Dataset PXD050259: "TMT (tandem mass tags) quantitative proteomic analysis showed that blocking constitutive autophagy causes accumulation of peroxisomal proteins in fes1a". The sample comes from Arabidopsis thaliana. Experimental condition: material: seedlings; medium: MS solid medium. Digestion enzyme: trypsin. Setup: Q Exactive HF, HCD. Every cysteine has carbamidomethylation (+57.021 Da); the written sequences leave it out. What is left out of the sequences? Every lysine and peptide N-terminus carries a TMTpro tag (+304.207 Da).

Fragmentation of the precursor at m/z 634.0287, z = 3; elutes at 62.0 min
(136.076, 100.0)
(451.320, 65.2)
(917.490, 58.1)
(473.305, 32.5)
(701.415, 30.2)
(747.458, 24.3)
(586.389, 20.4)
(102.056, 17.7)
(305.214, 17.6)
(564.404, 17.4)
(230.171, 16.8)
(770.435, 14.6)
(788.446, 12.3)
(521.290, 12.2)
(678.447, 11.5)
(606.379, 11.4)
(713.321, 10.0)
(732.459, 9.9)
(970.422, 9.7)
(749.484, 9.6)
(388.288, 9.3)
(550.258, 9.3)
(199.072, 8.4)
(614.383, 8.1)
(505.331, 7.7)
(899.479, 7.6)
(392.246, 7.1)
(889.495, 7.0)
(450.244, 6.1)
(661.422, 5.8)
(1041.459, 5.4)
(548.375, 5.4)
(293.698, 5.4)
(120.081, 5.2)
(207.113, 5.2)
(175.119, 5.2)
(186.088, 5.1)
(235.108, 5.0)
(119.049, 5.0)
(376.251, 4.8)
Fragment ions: y1+ at 451.320, y2+ at 564.404, y3+ at 678.447, y4+ at 749.484, b2+ at 473.305, b3+ at 586.389, b4+ at 701.415, b5+ at 788.446, b6+ at 917.490, y3-NH3+ at 661.422, y4-NH3+ at 732.459, b5-H2O+ at 770.435, b6-H2O+ at 899.479, a6+ at 889.495, internal-AN at 186.088, internal-YA-CO at 207.113, internal-YA at 235.108, imm. E at 102.056, imm. Y at 136.076, cleaved tag at 305.214
Best hit: PALDSEYAANLK (prob. 0.99)
Chemical formula: C73[13C]14H140N16[15N]4O26
Calculated monoisotopic mass: 1899.0599 Da
Error: +2.3 ppm
Bond coverage: 9 of 11
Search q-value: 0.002
Precursor neutral mass: 1899.064 Da
Order not fixed by the main ion series: P1-A2, Y7-A8